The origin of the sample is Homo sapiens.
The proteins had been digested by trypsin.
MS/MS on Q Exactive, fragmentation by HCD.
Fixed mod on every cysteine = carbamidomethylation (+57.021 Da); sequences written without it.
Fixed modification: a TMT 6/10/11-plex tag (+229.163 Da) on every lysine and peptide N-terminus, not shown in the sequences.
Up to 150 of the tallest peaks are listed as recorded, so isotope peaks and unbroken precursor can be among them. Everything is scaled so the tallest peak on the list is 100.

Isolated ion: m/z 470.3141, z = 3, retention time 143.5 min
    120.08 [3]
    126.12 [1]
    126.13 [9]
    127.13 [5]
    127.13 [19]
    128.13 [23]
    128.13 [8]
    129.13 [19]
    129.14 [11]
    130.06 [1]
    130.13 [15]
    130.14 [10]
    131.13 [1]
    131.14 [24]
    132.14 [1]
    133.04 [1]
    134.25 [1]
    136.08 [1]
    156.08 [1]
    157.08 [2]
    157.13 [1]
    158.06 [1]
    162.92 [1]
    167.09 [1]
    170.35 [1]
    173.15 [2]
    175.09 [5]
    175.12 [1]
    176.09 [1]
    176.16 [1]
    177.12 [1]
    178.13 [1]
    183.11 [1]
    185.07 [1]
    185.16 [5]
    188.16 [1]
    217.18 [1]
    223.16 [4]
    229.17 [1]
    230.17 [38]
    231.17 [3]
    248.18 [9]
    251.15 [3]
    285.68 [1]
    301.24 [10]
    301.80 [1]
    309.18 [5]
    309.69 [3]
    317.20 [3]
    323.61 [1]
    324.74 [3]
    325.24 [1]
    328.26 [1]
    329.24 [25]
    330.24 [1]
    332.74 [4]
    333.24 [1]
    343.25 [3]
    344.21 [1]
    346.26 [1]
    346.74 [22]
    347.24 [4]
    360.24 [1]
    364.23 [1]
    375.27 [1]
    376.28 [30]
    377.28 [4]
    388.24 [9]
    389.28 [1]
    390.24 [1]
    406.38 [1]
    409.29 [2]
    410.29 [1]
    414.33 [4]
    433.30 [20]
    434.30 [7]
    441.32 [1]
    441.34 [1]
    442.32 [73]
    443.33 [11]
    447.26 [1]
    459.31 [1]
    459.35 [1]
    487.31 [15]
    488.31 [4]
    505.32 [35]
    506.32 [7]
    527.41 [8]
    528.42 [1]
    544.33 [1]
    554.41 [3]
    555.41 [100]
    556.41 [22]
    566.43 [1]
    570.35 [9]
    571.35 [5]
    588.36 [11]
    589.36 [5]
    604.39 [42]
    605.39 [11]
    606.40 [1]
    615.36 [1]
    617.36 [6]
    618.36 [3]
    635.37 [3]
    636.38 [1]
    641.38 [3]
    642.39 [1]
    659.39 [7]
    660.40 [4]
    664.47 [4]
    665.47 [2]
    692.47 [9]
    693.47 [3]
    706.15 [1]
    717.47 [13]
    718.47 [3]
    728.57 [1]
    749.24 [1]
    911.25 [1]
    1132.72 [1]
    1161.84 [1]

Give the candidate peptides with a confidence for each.
VLLHLVEK (prob. 99%)

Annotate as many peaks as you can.
126.12 reporter, 126.13 reporter, 127.13 reporter, 127.13 reporter, 128.13 reporter, 128.13 reporter, 129.13 reporter, 129.14 reporter, 130.13 reporter, 130.14 reporter, 131.13 reporter, 131.14 reporter, 132.14 reporter M+1, 223.16 internal-LH-CO, 230.17 cleaved tag, 231.17 cleaved tag M+1, 251.15 internal-LH, 301.24 a1, 329.24 b1, 330.24 b1 M+1, 346.74 b4++, 347.24 b4++ M+1, 364.23 internal-LLH, 376.28 y1, 377.28 y1 M+1, 414.33 a2, 442.32 b2, 443.33 b2 M+1, 487.31 y2-H2O, 488.31 y2-H2O M+1, 505.32 y2, 506.32 y2 M+1, 527.41 a3, 528.42 a3 M+1, 555.41 b3, 556.41 b3 M+1, 604.39 y3, 605.39 y3 M+1, 606.40 y3 M+2, 664.47 a4, 665.47 a4 M+1, 692.47 b4, 693.47 b4 M+1, 717.47 y4, 718.47 y4 M+1

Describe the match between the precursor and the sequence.
That is an error of -1.0 ppm, since the calculated m/z is 470.3146.